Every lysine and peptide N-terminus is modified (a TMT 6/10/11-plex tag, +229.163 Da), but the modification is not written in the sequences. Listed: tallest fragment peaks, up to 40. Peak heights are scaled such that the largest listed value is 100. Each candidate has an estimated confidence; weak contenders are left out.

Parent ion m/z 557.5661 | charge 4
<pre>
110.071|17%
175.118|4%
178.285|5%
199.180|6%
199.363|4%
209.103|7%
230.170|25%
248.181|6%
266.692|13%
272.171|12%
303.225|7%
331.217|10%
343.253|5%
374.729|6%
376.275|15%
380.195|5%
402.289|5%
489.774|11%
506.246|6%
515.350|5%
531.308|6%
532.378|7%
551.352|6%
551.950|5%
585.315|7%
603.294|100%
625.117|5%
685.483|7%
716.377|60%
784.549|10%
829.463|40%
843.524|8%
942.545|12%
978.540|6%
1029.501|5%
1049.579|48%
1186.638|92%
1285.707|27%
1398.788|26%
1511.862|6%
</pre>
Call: GGSGDILLVHATETDRK 99%
Modifications: only the fixed ones
Chemical formula: C90[13C]8H165N25[15N]2O31
Theoretical neutral mass: 2226.2374 Da
Precursor mass error: -0.9 ppm
Explained intensity: 80%
Cleavages seen: 10 of 16
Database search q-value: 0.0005
Precursor neutral mass: 2226.235 Da
Ions assigned: [(110.07, "imm. H"), (209.10, "int(HA)"), (230.17, "cleaved tag"), (266.69, "y2 2+"), (374.73, "y4 2+"), (376.28, "y1"), (489.77, "y6 2+"), (515.35, "y2-NH3"), (532.38, "y2"), (603.29, "b5"), (716.38, "b6"), (829.46, "b7"), (942.55, "b8"), (978.54, "y6"), (1049.58, "y7"), (1186.64, "y8"), (1285.71, "y9"), (1398.79, "y10"), (1511.86, "y11")]

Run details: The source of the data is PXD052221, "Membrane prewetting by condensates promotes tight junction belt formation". The sample derives from Canis lupus familiaris. The sample: strain: MDCK-II. Cleaved with trypsin. Acquired on Orbitrap Fusion Lumos.